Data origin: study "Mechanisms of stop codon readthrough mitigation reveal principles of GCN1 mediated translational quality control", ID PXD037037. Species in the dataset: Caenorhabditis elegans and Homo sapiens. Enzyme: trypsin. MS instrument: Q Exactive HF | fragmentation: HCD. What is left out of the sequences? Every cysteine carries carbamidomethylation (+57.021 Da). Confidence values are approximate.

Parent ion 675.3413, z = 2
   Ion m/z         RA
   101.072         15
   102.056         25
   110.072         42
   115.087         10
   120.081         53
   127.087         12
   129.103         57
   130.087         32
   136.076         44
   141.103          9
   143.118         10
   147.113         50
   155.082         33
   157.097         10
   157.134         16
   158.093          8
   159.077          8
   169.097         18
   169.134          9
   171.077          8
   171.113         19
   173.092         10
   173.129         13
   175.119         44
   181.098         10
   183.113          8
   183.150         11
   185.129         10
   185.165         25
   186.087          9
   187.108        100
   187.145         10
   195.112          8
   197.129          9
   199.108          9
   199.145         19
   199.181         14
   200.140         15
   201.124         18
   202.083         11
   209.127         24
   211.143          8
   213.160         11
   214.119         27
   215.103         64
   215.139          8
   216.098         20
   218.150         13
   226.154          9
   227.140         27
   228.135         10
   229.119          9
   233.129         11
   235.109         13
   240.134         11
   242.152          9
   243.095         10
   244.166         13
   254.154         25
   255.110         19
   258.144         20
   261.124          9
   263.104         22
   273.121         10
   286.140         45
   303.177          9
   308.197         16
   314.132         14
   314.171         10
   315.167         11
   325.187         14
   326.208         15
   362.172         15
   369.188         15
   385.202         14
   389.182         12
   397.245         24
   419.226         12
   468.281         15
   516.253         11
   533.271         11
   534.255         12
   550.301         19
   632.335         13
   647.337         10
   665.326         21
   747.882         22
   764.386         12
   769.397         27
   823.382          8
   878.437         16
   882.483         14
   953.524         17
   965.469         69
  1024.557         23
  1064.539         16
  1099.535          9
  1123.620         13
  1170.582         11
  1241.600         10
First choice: GDLVSNVDFVER (confidence 0.98)
Mods: none | Theoretical neutral mass: 1348.6623 Da | Precursor mass error: +4.3 ppm | Backbone bonds with an ion: 6 of 11 | Protein: Torsin-like protein (ooc-5, Q95NU5) | Protein positions: 298-309 | Protein's organism: Caenorhabditis elegans | Precursor neutral mass: 1348.668 Da | Order taken from the database: G1-L3, N6-V7, F9-E11
Peak annotations:
y1	175.119
y4	550.301
y5	665.326
y7	878.437
y8	965.469
y9	1064.539
b3	286.140
y1-NH3	158.093
y4-NH3	533.271
a3	258.144
imm(E)	102.056
imm(F)	120.081